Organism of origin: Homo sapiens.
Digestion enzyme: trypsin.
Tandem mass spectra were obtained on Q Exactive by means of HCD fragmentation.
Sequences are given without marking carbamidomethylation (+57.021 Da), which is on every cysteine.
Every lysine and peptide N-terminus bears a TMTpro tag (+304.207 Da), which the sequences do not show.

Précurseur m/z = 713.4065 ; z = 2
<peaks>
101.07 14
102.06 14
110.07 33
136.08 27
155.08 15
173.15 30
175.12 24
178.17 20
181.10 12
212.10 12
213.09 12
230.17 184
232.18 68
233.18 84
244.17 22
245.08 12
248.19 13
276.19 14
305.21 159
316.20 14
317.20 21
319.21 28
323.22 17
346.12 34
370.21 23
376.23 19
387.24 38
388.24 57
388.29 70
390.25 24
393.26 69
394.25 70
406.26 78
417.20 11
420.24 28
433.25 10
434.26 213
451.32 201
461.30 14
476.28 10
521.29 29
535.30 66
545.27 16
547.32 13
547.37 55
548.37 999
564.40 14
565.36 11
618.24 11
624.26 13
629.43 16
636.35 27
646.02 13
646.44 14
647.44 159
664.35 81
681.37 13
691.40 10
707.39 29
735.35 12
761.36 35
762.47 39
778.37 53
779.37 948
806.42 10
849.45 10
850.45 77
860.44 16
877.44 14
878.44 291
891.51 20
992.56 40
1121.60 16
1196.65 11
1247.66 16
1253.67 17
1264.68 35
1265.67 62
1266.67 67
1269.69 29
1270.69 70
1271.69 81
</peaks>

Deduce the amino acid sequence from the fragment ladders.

Precursor record: m/z 713.4065 | charge 2+ | neutral mass 1424.798 Da.

y ladder, read from the C-terminal end, beginning with water plus a proton (19.018):
y1 451.32: +432.30 = K(+304.21)
y2 548.37: +97.05 = P
y3 647.44: +99.07 = V
y4 762.47: +115.03 = D
y5 891.51: +129.04 = E
y6 992.56: +101.05 = T
Delta mass, final y ion to intact peptide (MH+): 433.25 = E with the terminal +304.21

b ions read from the N-terminal end; the starting point is a proton (1.007):
b1 434.26: +433.25 = E with the terminal +304.21
b2 535.30: +101.04 = T
b3 664.35: +129.05 = E
b4 779.37: +115.02 = D
b5 878.44: +99.07 = V
From the last b ion to the whole peptide (MH+ - H2O): 529.36 = a gap that may be K(+304.21) + P (this step gives no order)

Peptide match ETEDVPK; calc. mass 1424.801 Da.

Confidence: confident
Explained peaks: 548.37 = y2, 779.37 = b4, 878.44 = b5, 434.26 = b1, 451.32 = y1, 305.21 = tag ion, 647.44 = y3, 664.35 = b3, 406.26 = a1, 850.45 = a5, 535.30 = b2, 992.56 = y6, 762.47 = y4, 761.36 = b4-H2O, 346.12 = TED internal, 636.35 = a3, 891.51 = y5, 860.44 = b5-H2O, 629.43 = y3-H2O, 102.06 = immonium E, 245.08 = ED internal